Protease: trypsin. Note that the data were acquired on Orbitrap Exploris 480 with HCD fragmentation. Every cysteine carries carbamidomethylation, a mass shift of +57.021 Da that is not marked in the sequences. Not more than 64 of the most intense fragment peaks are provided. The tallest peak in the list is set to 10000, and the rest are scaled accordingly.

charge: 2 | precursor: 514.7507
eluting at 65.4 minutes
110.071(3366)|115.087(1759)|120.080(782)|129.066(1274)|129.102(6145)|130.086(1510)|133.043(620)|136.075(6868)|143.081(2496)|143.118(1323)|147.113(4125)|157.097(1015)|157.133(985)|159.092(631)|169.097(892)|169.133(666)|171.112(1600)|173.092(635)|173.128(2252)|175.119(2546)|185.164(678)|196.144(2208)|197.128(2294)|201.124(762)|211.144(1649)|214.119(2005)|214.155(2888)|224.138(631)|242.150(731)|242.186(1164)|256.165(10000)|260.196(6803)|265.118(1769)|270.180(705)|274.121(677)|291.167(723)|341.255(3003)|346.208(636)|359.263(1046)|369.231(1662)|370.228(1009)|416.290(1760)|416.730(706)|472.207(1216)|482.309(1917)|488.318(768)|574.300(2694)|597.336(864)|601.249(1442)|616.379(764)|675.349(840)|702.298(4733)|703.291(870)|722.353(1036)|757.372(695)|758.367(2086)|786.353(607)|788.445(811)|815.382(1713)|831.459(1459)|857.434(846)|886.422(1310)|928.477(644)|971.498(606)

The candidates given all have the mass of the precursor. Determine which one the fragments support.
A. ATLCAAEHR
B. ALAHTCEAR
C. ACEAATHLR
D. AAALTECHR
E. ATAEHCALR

Choose D, AAALTECHR. Matched b and y fragment ions: 2 for A, 2 for B, 2 for C, 8 for D and 2 for E.

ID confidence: very high
Assigned peaks:
110.071	imm(H)
115.087	a(2)
133.043	imm(C(cam))
143.081	b(2)
175.119	y(1)
214.119	b(3)
472.207	y(3)
601.249	y(4)
702.298	y(5)
815.382	y(6)
886.422	y(7)